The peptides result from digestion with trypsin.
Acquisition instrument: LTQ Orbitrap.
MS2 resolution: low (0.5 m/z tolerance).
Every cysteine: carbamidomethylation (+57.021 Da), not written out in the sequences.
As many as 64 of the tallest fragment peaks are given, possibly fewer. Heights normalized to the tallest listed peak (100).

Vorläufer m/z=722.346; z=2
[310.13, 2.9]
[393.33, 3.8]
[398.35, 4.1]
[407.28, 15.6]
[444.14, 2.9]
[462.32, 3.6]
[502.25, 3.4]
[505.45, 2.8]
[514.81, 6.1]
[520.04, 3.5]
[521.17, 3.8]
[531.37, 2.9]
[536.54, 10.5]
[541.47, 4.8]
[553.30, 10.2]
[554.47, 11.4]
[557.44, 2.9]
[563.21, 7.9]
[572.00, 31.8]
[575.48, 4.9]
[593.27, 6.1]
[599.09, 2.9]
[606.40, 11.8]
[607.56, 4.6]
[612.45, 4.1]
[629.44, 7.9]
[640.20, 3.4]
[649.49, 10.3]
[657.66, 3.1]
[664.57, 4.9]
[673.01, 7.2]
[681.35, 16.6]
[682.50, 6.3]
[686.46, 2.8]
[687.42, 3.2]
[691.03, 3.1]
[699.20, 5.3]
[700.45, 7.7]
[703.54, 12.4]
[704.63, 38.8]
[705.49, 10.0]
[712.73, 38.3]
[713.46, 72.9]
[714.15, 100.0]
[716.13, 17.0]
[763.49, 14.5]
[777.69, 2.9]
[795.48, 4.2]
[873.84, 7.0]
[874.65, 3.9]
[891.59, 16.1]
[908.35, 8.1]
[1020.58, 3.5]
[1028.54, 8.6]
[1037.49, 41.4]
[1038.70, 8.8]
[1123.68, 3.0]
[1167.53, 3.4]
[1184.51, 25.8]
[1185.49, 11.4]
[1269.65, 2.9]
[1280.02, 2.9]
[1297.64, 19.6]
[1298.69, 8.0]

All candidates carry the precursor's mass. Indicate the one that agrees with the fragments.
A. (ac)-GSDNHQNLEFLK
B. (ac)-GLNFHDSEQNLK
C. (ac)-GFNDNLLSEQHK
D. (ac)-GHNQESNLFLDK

A, sequence (ac)-GSDNHQNLEFLK. Matched b and y ions stand at 18 for A, 6 for B, 6 for C and 3 for D.

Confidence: 99%
Labelled peaks:
| m/z | ion |
|---|---|
| 407.28 | y_3+ |
| 514.81 | y_8++ |
| 536.54 | y_4+ |
| 553.30 | b_5+ |
| 572.00 | y_9++ |
| 629.44 | y_10++ |
| 649.49 | y_5+ |
| 673.01 | y_11++ |
| 681.35 | b_6+ |
| 682.50 | b_6+ iso1 |
| 713.46 | precursor-H2O++ |
| 763.49 | y_6+ |
| 795.48 | b_7+ |
| 891.59 | y_7+ |
| 908.35 | b_8+ |
| 1020.58 | b_9-NH3+ |
| 1028.54 | y_8+ |
| 1037.49 | b_9+ |
| 1167.53 | b_10-NH3+ |
| 1184.51 | b_10+ |
| 1185.49 | b_10+ iso1 |
| 1269.65 | a_11+ |
| 1297.64 | b_11+ |
| 1298.69 | b_11+ iso1 |